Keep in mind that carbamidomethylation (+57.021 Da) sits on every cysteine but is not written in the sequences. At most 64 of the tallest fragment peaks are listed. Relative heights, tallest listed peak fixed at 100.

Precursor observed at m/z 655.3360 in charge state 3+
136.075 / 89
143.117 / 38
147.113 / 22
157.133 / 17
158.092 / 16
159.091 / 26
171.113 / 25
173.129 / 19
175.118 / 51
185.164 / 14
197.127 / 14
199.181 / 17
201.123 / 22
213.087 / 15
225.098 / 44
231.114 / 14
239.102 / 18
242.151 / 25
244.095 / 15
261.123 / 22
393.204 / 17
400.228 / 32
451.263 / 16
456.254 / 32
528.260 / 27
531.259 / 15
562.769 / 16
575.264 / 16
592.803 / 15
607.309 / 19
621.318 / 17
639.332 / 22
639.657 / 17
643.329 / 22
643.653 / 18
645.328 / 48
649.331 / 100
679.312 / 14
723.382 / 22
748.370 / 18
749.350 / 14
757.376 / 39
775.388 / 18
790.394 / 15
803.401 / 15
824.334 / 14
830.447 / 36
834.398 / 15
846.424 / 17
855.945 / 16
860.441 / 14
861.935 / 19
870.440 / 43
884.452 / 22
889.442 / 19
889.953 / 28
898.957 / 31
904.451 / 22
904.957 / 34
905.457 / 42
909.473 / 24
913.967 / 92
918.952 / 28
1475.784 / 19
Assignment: unknown
Measured neutral mass: 1962.986 Da

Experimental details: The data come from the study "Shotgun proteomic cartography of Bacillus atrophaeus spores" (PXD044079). Source species: Bacillus atrophaeus ATCC 9372. Sample details: strain: ATCC 9372; material: spores; extract: SDS-PAGE single band, trypsin digest. The peptides come from proteins digested with trypsin. Analysis was carried out on Q Exactive HF.